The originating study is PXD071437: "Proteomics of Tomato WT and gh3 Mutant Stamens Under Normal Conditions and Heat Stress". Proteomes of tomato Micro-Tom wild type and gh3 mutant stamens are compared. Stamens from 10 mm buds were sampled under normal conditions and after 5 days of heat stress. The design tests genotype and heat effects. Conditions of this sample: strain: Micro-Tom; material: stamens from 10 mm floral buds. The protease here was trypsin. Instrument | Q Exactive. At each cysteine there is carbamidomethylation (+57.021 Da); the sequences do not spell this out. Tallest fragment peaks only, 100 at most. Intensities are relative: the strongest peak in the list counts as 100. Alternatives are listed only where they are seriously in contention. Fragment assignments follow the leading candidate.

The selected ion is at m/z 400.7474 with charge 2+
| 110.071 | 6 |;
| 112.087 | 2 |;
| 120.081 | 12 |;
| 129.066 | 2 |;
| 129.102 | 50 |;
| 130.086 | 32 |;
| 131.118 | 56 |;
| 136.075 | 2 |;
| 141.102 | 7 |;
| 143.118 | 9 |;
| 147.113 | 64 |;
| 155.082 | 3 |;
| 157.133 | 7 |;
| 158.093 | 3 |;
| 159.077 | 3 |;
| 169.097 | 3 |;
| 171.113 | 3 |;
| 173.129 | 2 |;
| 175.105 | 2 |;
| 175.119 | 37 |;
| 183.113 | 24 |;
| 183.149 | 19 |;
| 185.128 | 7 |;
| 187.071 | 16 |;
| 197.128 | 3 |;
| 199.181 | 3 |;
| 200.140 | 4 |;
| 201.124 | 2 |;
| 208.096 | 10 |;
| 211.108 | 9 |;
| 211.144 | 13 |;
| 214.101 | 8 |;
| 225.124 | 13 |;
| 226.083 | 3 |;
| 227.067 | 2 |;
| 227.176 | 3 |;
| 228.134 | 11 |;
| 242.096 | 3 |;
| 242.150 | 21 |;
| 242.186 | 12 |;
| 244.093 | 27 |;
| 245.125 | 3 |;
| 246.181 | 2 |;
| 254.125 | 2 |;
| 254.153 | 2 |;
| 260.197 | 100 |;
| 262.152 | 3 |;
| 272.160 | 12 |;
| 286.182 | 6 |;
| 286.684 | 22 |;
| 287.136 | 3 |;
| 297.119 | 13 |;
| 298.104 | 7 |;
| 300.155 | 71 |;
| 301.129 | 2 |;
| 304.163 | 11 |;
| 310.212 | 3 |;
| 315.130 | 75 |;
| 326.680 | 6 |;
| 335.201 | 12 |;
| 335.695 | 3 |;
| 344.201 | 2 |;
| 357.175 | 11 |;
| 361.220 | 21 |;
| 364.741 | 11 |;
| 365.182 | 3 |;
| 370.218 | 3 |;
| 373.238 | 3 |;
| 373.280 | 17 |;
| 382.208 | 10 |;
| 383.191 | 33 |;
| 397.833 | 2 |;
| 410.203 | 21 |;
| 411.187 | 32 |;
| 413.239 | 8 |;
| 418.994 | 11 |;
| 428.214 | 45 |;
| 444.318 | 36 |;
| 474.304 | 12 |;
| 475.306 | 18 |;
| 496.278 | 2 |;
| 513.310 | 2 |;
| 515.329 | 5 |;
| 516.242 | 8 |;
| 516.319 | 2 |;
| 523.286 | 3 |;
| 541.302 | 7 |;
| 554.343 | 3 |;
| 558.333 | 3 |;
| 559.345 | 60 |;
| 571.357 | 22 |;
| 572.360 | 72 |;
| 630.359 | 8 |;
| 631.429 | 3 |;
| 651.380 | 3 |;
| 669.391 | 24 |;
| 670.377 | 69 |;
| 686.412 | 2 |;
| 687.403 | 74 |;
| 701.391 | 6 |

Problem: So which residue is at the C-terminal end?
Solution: Lysine, K.

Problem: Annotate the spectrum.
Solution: {"y1-18": 129.102, "y1-17": 130.086, "y1": 147.113, "internal-AI-28": 157.133, "internal-DA-28": 159.077, "internal-AI": 185.128, "internal-DA": 187.071, "internal-IL-28": 199.181, "b2-17": 225.124, "internal-IL": 227.176, "b2": 242.150, "y2-18": 242.186, "internal-QD": 244.093, "y2": 260.197, "internal-DAI": 300.155, "internal-QDA": 315.130, "y6-18^2+": 335.201, "y6-17^2+": 335.695, "b3": 357.175, "y3": 373.280, "b4-18": 410.203, "b4-17": 411.187, "internal-DAIL": 413.239, "b4": 428.214, "y4": 444.318, "b5-18": 523.286, "b5": 541.302, "y5": 559.345, "y6-18": 669.391, "y6-17": 670.377, "y6": 687.403}

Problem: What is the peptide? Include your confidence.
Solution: IQDAILK
Conf.: 0.98

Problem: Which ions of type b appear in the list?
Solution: b2, b3, b4 and b5.

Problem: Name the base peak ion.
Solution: The ion y2 gives the peak at m/z 260.197; it corresponds to the last 2 residues (LK), charge 1+.

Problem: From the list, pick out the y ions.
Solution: y1, y2, y3, y4, y5 and y6.